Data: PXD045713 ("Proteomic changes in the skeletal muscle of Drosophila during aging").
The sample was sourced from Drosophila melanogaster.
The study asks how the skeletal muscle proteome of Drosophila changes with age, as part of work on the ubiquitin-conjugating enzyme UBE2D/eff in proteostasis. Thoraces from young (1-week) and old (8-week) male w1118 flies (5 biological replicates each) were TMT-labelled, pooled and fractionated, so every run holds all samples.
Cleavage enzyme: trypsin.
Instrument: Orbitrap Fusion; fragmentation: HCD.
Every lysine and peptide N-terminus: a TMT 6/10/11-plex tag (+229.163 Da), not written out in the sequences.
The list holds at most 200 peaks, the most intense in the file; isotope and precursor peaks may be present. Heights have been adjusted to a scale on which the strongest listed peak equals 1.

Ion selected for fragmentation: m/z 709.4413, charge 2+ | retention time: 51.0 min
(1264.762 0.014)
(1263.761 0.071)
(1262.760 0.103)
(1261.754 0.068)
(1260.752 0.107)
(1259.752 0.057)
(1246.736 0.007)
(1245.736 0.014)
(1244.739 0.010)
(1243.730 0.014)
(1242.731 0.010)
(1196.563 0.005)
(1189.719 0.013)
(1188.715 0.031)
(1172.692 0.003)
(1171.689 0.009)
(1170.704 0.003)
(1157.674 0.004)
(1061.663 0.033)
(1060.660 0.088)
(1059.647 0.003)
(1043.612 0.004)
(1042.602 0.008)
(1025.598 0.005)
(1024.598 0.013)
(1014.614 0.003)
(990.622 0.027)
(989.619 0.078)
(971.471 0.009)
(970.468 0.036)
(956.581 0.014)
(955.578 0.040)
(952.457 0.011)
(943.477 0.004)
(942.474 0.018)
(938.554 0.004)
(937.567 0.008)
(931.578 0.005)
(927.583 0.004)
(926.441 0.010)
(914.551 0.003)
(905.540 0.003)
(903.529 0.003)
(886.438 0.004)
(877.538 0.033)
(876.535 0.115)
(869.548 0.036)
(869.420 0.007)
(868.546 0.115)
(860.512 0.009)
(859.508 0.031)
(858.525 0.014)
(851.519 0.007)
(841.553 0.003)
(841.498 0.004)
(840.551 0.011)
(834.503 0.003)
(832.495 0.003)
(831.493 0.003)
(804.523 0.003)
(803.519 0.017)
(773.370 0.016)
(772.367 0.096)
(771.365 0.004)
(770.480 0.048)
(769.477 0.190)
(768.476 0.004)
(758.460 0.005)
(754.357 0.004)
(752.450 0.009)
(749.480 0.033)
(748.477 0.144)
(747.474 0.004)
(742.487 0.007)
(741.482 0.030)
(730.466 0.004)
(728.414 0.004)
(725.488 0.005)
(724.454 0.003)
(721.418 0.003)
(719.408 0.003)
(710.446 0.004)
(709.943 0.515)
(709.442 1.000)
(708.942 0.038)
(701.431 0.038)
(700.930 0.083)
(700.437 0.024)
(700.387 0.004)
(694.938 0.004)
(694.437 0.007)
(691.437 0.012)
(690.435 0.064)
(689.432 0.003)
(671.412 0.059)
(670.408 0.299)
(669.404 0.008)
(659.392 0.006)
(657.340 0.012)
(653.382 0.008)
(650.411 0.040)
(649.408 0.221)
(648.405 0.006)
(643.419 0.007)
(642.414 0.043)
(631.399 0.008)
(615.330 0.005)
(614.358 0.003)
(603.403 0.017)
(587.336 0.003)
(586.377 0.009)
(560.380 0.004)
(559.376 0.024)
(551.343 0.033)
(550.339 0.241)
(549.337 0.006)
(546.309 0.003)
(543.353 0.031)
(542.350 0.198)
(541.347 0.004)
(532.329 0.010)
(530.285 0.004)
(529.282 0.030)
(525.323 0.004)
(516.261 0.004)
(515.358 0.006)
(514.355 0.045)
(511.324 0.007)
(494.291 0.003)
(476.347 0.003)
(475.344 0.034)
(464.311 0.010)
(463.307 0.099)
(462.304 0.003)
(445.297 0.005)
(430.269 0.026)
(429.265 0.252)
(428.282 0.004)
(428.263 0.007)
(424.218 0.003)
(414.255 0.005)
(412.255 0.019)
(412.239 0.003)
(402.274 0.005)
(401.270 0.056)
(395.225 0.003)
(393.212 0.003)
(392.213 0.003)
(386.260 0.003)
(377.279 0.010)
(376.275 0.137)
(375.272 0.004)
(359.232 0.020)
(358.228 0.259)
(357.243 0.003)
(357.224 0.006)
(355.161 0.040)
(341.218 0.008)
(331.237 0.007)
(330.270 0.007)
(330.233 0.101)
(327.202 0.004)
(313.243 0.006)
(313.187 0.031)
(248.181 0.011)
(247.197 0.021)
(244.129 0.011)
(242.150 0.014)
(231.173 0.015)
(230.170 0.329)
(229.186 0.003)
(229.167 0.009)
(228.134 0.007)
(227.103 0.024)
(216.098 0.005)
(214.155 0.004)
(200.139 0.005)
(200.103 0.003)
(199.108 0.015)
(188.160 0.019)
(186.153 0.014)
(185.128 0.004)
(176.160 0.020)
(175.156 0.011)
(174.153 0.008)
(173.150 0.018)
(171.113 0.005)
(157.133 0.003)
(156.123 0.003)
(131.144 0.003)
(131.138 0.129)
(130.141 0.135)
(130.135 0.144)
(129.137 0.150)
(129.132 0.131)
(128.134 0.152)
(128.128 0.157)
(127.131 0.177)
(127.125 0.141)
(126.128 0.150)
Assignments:
* 376.28 = y1
* 463.31 = y2
* 550.34 = y3
* 649.41 = y4
* 748.48 = y5
* 876.54 = y6
* 989.62 = y7
* 1060.66 = y8
* 358.23 = b1
* 429.27 = b2
* 542.35 = b3
* 670.41 = b4
* 769.48 = b5
* 868.55 = b6
* 955.58 = b7
* 1042.60 = b8
* 445.30 = y2-H2O
* 532.33 = y3-H2O
* 631.40 = y4-H2O
* 730.47 = y5-H2O
* 858.53 = y6-H2O
* 859.51 = y6-NH3
* 412.24 = b2-NH3
* 525.32 = b3-NH3
* 653.38 = b4-NH3
* 752.45 = b5-NH3
* 851.52 = b6-NH3
* 937.57 = b7-H2O
* 938.55 = b7-NH3
* 1024.60 = b8-H2O
* 330.23 = a1
* 401.27 = a2
* 514.36 = a3
* 642.41 = a4
* 741.48 = a5
* 840.55 = a6
* 927.58 = a7
* 1014.61 = a8
* 700.44 = parent-H2O 2+
* 700.93 = parent-NH3 2+
* 709.44 = parent 2+
* 157.13 = int(AL-CO)
* 185.13 = int(AL)
* 200.14 = int(QV-CO)
* 214.16 = int(LQ-CO)
* 228.13 = int(QV)
* 242.15 = int(LQ)
* 313.19 = int(ALQ)
* 327.20 = int(QVV)
* 341.22 = int(LQV)
* 412.26 = int(ALQV)
* 230.17 = tag ion
* 126.13 = reporter ion
* 127.13 = reporter ion
* 127.13 = reporter ion
* 128.13 = reporter ion
* 128.13 = reporter ion
* 129.13 = reporter ion
* 129.14 = reporter ion
* 130.14 = reporter ion
* 130.14 = reporter ion
* 131.14 = reporter ion
* 131.14 = reporter ion
* 231.17 = tag ion isotope
* 331.24 = a1 isotope
* 359.23 = b1 isotope
* 377.28 = y1 isotope
* 402.27 = a2 isotope
* 430.27 = b2 isotope
* 464.31 = y2 isotope
* 515.36 = a3 isotope
* 543.35 = b3 isotope
* 551.34 = y3 isotope
* 643.42 = a4 isotope
* 650.41 = y4 isotope
* 671.41 = b4 isotope
* 701.43 = parent-NH3 2+ isotope
* 709.94 = parent 2+ isotope
* 710.45 = parent 2+ 2nd isotope
* 742.49 = a5 isotope
* 749.48 = y5 isotope
* 770.48 = b5 isotope
* 841.55 = a6 isotope
* 860.51 = y6-NH3 isotope
* 869.55 = b6 isotope
* 877.54 = y6 isotope
* 956.58 = b7 isotope
* 990.62 = y7 isotope
* 1025.60 = b8-H2O isotope
* 1043.61 = b8 isotope
* 1061.66 = y8 isotope
Ranked matches: {"QALQVVSSK": 0.99}
Elemental formula: C57[13C]8H114N14[15N]2O18; Calculated mass: 1416.8706 Da; Backbone bonds with an ion: 8 of 8